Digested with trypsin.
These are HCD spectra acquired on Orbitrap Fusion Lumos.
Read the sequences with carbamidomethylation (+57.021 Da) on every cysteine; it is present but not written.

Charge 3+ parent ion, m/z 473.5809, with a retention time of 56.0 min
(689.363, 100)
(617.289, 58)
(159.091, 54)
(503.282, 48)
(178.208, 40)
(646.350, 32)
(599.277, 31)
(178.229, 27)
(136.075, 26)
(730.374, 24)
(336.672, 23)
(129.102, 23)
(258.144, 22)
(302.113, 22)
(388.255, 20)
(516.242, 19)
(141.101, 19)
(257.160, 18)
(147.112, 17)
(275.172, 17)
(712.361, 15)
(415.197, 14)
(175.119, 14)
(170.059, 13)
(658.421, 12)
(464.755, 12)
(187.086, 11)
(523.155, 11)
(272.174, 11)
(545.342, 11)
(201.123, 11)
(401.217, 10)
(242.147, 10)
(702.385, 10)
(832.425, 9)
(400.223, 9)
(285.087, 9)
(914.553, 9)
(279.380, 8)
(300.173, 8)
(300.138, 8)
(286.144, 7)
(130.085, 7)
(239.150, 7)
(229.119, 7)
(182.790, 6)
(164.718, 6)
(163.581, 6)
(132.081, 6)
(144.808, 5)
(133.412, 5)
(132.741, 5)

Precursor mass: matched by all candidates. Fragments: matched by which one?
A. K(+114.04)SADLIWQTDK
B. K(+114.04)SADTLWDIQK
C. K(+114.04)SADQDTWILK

K(+114.04)SADTLWDIQK, listed as B. In terms of matched b and y ions, the counts are 4 for A, 9 for B and 3 for C.

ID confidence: secure, 99%
Marked peaks:
mz,ion
129.10,y1-H2O
130.09,y1-NH3
147.11,y1
159.09,imm(W)
201.12,DI-CO internal
229.12,DI internal
257.16,y2-H2O
258.14,y2-NH3
272.17,LW-CO internal
275.17,y2
300.17,LW internal
302.11,WD internal
336.67,y5-NH3²⁺
388.26,y3
401.22,b3
415.20,LWD internal
503.28,y4
516.24,b4
599.28,b5-H2O
617.29,b5
689.36,y5
712.36,b6-H2O
730.37,b6